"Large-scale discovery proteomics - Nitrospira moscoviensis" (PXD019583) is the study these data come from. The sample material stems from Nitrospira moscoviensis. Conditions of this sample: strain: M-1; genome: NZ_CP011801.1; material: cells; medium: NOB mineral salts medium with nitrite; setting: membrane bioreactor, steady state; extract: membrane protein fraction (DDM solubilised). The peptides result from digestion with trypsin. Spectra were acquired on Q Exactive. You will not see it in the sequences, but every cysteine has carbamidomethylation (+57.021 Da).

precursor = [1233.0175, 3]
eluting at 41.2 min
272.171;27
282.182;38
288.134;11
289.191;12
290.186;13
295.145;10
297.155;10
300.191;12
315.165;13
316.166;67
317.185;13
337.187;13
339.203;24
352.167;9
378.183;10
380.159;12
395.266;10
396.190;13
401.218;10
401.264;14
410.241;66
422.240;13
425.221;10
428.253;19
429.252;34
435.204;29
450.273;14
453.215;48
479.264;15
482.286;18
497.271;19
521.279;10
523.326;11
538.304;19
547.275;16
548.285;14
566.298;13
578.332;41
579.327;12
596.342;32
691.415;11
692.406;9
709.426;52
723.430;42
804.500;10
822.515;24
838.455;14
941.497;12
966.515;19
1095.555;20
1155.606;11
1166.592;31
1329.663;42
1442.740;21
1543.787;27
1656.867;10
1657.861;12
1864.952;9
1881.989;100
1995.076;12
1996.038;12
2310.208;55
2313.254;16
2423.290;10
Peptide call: TFFGIPAIQSVIIPFALPQLTLYAEQDQLAHVR
Confidence: 99%
Other candidates: none found
Modified residues: none | Formula: C175H270N42O46 | Species: Nitrospira moscoviensis | Measured neutral mass: 3696.031 Da
Fragment annotation:
272.171;27 [?]
282.182;38 [int IPA]
288.134;11 [?]
289.191;12 [?]
290.186;13 [?]
295.145;10 [int FF]
297.155;10 [int QSV-H2O]
300.191;12 [int SVI]
315.165;13 [int QSV]
316.166;67 [int PFA]
317.185;13 [?]
337.187;13 [?]
339.203;24 [int LPQ]
352.167;9 [int FFG]
378.183;10 [b3-H2O]
380.159;12 [?]
395.266;10 [int IPAI]
396.190;13 [b3]
401.218;10 [?]
401.264;14 [?]
410.241;66 [int PAIQ]
422.240;13 [?]
425.221;10 [a4]
428.253;19 [int IQSV]
429.252;34 [int IPFA]
435.204;29 [b4-H2O]
450.273;14 [?]
453.215;48 [b4]
479.264;15 [?]
482.286;18 [y4]
497.271;19 [int PAIQS]
521.279;10 [?]
523.326;11 [?]
538.304;19 [a5]
547.275;16 [?]
548.285;14 [y9^2]
566.298;13 [b5]
578.332;41 [y5-NH3]
579.327;12 [?]
596.342;32 [int PAIQSV]
691.415;11 [?]
692.406;9 [?]
709.426;52 [?]
723.430;42 [y6]
804.500;10 [?]
822.515;24 [?]
838.455;14 [y7]
941.497;12 [y16^2]
966.515;19 [y8]
1095.555;20 [y9]
1155.606;11 [y20^2]
1166.592;31 [y10]
1329.663;42 [y11]
1442.740;21 [y12]
1543.787;27 [y13]
1656.867;10 [y14]
1657.861;12 [y14+i]
1864.952;9 [y16-NH3]
1881.989;100 [y16]
1995.076;12 [y17]
1996.038;12 [?]
2310.208;55 [y20]
2313.254;16 [?]
2423.290;10 [y21]